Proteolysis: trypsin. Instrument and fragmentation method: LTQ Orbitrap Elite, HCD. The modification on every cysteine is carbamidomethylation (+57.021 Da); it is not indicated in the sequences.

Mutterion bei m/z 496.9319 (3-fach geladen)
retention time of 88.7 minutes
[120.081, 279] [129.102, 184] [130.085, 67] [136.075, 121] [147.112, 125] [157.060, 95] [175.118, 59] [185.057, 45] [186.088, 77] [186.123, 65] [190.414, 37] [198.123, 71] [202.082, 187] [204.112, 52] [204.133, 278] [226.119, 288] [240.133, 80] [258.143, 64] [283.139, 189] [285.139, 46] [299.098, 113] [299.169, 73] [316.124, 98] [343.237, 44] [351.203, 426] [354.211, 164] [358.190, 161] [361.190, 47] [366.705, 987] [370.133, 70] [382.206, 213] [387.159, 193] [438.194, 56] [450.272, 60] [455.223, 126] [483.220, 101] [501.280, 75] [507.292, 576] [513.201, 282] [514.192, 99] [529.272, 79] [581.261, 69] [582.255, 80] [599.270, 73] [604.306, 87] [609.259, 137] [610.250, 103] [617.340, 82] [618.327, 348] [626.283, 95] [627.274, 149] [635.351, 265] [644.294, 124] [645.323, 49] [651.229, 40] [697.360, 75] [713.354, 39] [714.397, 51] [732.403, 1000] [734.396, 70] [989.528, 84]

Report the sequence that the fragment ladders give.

Taking the precursor at m/z 496.9319 with its charge of 3+, we get a neutral mass of 1487.774 Da.

The y ions, taken from the C-terminus, build up from water plus a proton (19.018):
y1 147.112: +128.094 = K
y2 204.133: +57.021 = G
y3 351.203: +147.070 = F
y4 450.272: +99.069 = V
y5 507.292: +57.020 = G
y6 635.351: +128.059 = Q
y7 732.403: +97.052 = P
y 989.528: +257.125 = tentatively A + W, or E + K, order unknown
The last y ion falls 499.25 short of MH+, which corresponds to a gap of unknown composition

The b-ion series, read from the N-terminus, with a start of 1.007 (one proton):
b2 202.082: +201.075 = tentatively N + S, order unknown
b3 316.124: +114.042 = N
b4 387.159: +71.035 = A
b 644.294: +257.135 = tentatively A + W, or E + K, or R + T, order unknown

Given the precursor mass, the b ion at 387.159 and the y ion at 989.528 break bonds that are 113.10 apart: L/I
Given the precursor mass, the b ion at 644.294 and the y ion at 989.528 break bonds that are 144.03 apart: tentatively G + S, order unknown
Given the precursor mass, the b ion at 644.294 and the y ion at 732.403 break bonds that are 113.09 apart: L/I

Combined: {201.075}NAL{144.03}LPQGVFGK. These steps give only the mass of each gap. Read L as L or I.

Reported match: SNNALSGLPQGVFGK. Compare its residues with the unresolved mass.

- SN: calculated 201.075, observed 201.075
- SG: calculated 144.053, observed 144.03
Peptide mass: 1487.773 Da (calculated).

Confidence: 0.99
Marked peaks:
y1 147.112
y2 204.133
y3 351.203
y4 450.272
y5 507.292
y6 635.351
y7 732.403
y7 2+ 366.705
y10 989.528
b2 202.082
b3 316.124
b4 387.159
b7 644.294
y1-H2O 129.102
y1-NH3 130.085
y2-H2O 186.123
y6-NH3 618.327
y7-NH3 2+ 358.190
b2-NH3 185.057
b3-NH3 299.098
b4-NH3 370.133
b5-NH3 483.220
b7-H2O 626.283
b7-NH3 627.274
NA internal 186.088
PQ-CO internal 198.123
PQ internal 226.119
LSG-H2O internal 240.133
LSG internal 258.143
PQG internal 283.139
NAL internal 299.169
PQGV internal 382.206
PQGVF internal 529.272
imm(F) 120.081